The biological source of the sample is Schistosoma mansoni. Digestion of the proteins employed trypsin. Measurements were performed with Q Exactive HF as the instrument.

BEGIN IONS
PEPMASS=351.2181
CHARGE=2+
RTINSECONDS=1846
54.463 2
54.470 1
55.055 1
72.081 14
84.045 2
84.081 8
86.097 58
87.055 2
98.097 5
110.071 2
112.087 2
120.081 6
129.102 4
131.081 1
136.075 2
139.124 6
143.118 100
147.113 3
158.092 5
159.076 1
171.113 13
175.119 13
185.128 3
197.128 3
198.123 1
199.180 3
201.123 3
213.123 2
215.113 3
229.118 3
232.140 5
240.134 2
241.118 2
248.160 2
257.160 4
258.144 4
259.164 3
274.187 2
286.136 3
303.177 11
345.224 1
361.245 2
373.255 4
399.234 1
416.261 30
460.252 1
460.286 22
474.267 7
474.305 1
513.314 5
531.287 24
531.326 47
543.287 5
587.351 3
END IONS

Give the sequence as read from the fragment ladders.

In neutral form, the 2+ precursor at m/z 351.2181 has a mass of 700.422 Da.

Stepping through the y ions from the C-terminus, beginning from water plus a proton (19.018):
y1 175.119: +156.101 = R
y2 274.187: +99.068 = V
y3 373.255: +99.068 = V
y4 460.286: +87.031 = S
y5 531.326: +71.040 = A
Difference between MH+ and the last y ion: 170.10 = perhaps A + V, or G + L/I (order unknown)

Together the steps give <170.10>ASVVR, with each open stretch written as its mass.

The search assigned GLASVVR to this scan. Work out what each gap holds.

GL weighs 170.106, for the gap of 170.10.
Total: 700.423 Da calculated, 700.422 Da from the precursor.

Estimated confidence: almost certain
Matched peaks: y1 = 175.12 | y2 = 274.19 | y3 = 373.26 | y4 = 460.29 | y5 = 531.33 | b2 = 171.11 | y1-NH3 = 158.09 | y2-NH3 = 257.16 | y5-H2O = 513.31 | a2 = 143.12 | internal AS-CO = 131.08 | internal AS = 159.08 | internal LA = 185.13 | internal ASV-H2O = 240.13 | internal ASV = 258.14 | Imm-V = 72.08 | Imm-L/I = 86.10 | Imm-R-NH3 = 112.09